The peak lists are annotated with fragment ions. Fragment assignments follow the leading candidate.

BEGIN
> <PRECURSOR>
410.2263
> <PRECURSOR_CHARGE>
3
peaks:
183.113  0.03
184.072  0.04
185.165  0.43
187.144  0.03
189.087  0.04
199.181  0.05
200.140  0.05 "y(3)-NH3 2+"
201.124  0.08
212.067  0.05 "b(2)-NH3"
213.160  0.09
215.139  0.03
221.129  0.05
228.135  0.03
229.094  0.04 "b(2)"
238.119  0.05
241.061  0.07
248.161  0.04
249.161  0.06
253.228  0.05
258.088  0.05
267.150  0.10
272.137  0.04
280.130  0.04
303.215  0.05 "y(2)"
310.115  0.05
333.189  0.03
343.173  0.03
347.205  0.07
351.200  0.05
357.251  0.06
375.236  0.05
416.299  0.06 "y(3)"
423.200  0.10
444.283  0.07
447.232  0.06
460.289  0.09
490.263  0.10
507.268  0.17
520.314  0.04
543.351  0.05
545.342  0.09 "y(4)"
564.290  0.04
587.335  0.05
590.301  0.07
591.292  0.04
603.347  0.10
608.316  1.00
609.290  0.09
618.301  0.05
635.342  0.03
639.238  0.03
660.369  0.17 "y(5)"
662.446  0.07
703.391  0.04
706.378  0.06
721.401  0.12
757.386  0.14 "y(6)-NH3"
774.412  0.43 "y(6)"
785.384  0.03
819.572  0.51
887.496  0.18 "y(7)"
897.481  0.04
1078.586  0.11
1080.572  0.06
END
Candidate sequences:
#1 NNLLNDEIKR: almost certain, 99%
Molecular formula: C51H89N17O18
Theoretical neutral mass: 1227.6571 Da
Cleavages seen: 7 of 9
Species: Saccharomyces cerevisiae
Precursor neutral mass: 1227.657 Da
Residues the ladder does not order: K9-R10

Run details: The sample comes from Saccharomyces cerevisiae. Conditions of this sample: material: affinity pull-down eluate. enzyme=trypsin. The peptides were measured on Orbitrap Fusion Lumos. Where isotope peaks gave a fragment's charge, it was converted to its singly charged m/z.